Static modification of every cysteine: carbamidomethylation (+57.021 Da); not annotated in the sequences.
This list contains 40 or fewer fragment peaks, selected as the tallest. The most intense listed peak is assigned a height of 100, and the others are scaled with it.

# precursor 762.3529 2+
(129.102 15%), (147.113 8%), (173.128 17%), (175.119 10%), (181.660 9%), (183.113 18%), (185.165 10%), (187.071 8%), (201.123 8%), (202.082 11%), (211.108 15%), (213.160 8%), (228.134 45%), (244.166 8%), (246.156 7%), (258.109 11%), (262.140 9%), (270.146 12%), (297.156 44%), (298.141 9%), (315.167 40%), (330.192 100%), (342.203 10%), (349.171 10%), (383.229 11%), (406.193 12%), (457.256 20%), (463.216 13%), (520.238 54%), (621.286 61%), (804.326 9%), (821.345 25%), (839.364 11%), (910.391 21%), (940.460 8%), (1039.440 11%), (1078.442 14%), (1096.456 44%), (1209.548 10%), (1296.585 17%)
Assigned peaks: y1-H2O at 129.102, y1 at 147.113, internal-SL-CO at 173.128, internal-SL-H2O at 183.113, internal-GE at 187.071, internal-SL at 201.123, internal-NS at 202.082, b2-NH3 at 211.108, b2 at 228.134, internal-GEA at 258.109, y2 at 262.140, b3-H2O at 297.156, b3-NH3 at 298.141, b3 at 315.167, y3 at 349.171, y4 at 406.193, y5 at 463.216, y6 at 520.238, y7 at 621.286, y8-H2O at 821.345, y8 at 839.364, y9 at 910.391, y10 at 1039.440, y11-H2O at 1078.442, y11 at 1096.456, y12 at 1209.548, y13 at 1296.585
Best hit: LNSLGEAW(diox)TGGGSDK
Assignment confidence: highly likely
Modified residues: dioxidation on W8 | Source protein: PPE family immunomodulator PPE68 (PPE68, P9WHW9) | Position in protein: 49-63 | Stretches of unproven order: L1-N2

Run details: Taxon: Mycobacterium tuberculosis H37Rv. Digestion: trypsin. Instrument | Orbitrap Eclipse.